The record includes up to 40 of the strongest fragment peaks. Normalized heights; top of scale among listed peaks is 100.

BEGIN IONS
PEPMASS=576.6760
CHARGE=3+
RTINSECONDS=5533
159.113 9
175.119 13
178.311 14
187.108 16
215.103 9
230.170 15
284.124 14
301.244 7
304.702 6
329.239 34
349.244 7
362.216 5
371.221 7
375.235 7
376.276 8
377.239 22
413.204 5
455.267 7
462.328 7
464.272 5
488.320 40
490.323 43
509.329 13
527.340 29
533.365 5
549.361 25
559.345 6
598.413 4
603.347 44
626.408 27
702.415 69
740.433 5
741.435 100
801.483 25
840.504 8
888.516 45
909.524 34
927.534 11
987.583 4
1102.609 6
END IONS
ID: [TMT6plex]-VPTVDVSVVDLTVR
How sure: very high
Chemical formula: C74[13C]4H135N18[15N]O24; Error: +1.7 ppm; Intensity explained: 75%; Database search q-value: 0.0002; Observed mass: 1727.006 Da
Fragment annotation:
int VS-CO 159.113
y1 175.119
int VS 187.108
int VD 215.103
cleaved tag 230.170
a1 301.244
b1 329.239
y3 375.235
int PTVD 413.204
y4 488.320
b3-H2O 509.329
b3 527.340
a4 598.413
y5 603.347
b4 626.408
y6 702.415
b5 741.435
y7 801.483
b6 840.504
y8 888.516
b7-H2O 909.524
b7 927.534
y9 987.583
y10 1102.609

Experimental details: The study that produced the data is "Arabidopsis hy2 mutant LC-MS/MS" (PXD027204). Species of origin: Arabidopsis thaliana. Sample conditions: strain: Col-4; material: seedlings; genotype: wild type; medium: half-strength Murashige and Skoog, 1% sucrose, agar; fraction: 5. The protease here was trypsin. How were the spectra acquired? On Orbitrap Fusion Lumos, using HCD.